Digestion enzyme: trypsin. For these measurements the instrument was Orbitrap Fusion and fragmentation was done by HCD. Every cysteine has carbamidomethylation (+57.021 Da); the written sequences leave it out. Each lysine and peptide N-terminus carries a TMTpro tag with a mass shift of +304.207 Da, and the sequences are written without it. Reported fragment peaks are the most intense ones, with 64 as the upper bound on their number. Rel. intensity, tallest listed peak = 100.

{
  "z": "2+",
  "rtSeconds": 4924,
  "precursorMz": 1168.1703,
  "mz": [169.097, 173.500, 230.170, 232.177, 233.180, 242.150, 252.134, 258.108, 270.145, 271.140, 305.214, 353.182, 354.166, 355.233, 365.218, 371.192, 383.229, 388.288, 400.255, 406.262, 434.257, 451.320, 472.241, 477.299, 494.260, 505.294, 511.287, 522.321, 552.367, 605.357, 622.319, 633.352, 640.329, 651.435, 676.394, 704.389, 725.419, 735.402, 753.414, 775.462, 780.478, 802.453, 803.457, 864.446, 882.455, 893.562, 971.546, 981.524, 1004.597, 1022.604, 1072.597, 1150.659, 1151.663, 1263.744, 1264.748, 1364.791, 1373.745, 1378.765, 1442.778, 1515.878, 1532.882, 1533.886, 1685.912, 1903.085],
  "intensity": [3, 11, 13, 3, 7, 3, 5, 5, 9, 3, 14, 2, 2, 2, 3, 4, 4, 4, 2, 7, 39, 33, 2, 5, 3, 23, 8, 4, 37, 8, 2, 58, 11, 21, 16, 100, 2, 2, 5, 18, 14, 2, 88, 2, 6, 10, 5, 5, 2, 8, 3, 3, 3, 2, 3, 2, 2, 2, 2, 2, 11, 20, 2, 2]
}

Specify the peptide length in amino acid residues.
16 residues long.

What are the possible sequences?
EAQAVPATLQELEVTK
Chance of being right: 99%

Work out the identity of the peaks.
169.10 is internal-PA, 242.15 is internal-LQ, 252.13 is internal-PAT-H2O, 258.11 is internal-QE, 270.15 is internal-PAT, 271.14 is internal-AQA, 305.21 is intact tag, 353.18 is internal-LQE-H2O, 371.19 is internal-LQE, 383.23 is internal-PATL, 406.26 is a1, 434.26 is b1, 451.32 is y1, 472.24 is internal-TLQE, 477.30 is a2, 505.29 is b2, 511.29 is internal-PATLQ, 552.37 is y2, 605.36 is a3, 633.35 is b3, 640.33 is internal-PATLQE, 651.44 is y3, 676.39 is a4, 704.39 is b4, 775.46 is a5, 780.48 is y4, 803.46 is b5, 893.56 is y5, 971.55 is b7, 1004.60 is y6-H2O, 1022.60 is y6, 1072.60 is b8, 1150.66 is y7, 1151.66 is y7 isotope, 1263.74 is y8, 1364.79 is y9, 1442.78 is b11, 1532.88 is y11, 1533.89 is y11 isotope

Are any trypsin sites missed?
It has none.

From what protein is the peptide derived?
Plectin (Plec, P30427), residues 1254 to 1269; it is shared, with other genes numbering 1.

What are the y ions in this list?
y1, y2, y3, y4, y5, y6, y7, y8, y9 and y11.